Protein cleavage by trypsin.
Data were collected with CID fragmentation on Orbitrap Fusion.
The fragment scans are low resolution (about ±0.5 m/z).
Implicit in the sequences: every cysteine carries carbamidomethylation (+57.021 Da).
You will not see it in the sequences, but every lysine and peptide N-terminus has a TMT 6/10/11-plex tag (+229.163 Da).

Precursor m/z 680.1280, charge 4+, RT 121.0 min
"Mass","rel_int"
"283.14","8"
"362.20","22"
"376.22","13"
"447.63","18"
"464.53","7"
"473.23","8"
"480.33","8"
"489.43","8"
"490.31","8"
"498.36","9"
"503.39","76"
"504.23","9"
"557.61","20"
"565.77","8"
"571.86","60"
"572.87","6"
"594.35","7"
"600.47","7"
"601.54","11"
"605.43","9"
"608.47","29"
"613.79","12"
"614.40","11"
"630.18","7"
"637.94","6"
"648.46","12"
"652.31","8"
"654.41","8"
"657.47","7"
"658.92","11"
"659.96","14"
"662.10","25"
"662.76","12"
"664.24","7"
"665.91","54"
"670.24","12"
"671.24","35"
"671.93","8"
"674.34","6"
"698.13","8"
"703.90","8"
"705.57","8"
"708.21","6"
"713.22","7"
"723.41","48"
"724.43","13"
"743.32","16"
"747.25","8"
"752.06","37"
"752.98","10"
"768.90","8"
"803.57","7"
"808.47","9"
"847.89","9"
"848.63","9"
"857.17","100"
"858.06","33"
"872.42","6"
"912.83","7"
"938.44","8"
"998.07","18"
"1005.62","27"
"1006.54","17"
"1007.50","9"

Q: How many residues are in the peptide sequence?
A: Peptide length = 19 residues.

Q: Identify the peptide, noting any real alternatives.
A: LHQDPGQPLYILWNAHTQK
Chance of being right: 0.99

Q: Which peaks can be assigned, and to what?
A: 362.20 [b(4)++], 376.22 [y(1)], 447.63 [y(9)+++], 464.53 [y(6)++], 480.33 [b(2)], 503.39 [b(7)++], 557.61 [y(7)++], 571.86 [y(12)+++], 605.43 [y(3)], 608.47 [b(3) or b(9)++], 665.91 [y(15)+++], 723.41 [b(4)], 724.43 [b(4) M+1], 752.06 [y(10)++], 808.47 [y(11)++], 857.17 [y(12)++], 998.07 [y(15)++], 1005.62 [b(7)], 1006.54 [b(7) M+1]

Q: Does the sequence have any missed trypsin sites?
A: There are none.

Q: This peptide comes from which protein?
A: C-myc promoter-binding protein (DENND4A, Q7Z401), residues 1727 to 1745.

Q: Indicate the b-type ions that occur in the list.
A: b2, b4 and b7.